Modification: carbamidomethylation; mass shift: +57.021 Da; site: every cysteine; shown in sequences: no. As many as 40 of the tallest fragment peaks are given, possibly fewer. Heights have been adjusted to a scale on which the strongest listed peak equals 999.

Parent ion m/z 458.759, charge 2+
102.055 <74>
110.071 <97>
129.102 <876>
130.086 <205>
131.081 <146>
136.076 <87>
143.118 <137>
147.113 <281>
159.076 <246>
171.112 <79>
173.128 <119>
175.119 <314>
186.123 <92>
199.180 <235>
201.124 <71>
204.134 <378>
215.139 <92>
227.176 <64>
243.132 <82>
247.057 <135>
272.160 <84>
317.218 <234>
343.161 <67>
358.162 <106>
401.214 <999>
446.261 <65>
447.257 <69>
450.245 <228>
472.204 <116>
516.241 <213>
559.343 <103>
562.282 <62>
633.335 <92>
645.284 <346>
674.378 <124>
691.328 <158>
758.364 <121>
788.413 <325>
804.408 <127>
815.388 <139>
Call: KNDLELGK
Reliability: very strong, 99%
Mods: none | Molecular formula: C39H69N11O14 | Calculated mass: 915.5025 Da | Share of listed intensity explained: 43% | Bond coverage: 7 of 7 | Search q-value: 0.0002 | Observed mass: 915.503 Da | Order not fixed by the main ion series: none
Identified fragments:
102.055 <74> "E immonium"
110.071 <97> "unknown"
129.102 <876> "y1-H2O"
130.086 <205> "y1-NH3"
131.081 <146> "unknown"
136.076 <87> "unknown"
143.118 <137> "unknown"
147.113 <281> "y1"
159.076 <246> "unknown"
171.112 <79> "unknown"
173.128 <119> "unknown"
175.119 <314> "unknown"
186.123 <92> "y2-H2O"
199.180 <235> "unknown"
201.124 <71> "unknown"
204.134 <378> "y2"
215.139 <92> "unknown"
227.176 <64> "unknown"
243.132 <82> "unknown"
247.057 <135> "unknown"
272.160 <84> "unknown"
317.218 <234> "y3"
343.161 <67> "internal NDL"
358.162 <106> "internal DLE"
401.214 <999> "unknown"
446.261 <65> "y4"
447.257 <69> "unknown"
450.245 <228> "p-NH3++"
472.204 <116> "internal NDLE"
516.241 <213> "unknown"
559.343 <103> "y5"
562.282 <62> "unknown"
633.335 <92> "unknown"
645.284 <346> "unknown"
674.378 <124> "y6"
691.328 <158> "unknown"
758.364 <121> "unknown"
788.413 <325> "y7"
804.408 <127> "unknown"
815.388 <139> "unknown"
Probably co-isolated: TGLEDPER (2+, m/z 458.72): b2 159.076, y1 175.119, b3 272.160, y3 401.214, y4 516.241, y5 645.284, y6 758.364, y7 815.388

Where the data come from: The sample was taken from Mus musculus. Recorded for this sample: material: brain lysate; extract: RNA pulldown eluate (biotin elution). The protein sample was treated with trypsin for digestion. Instrument: Q Exactive HF.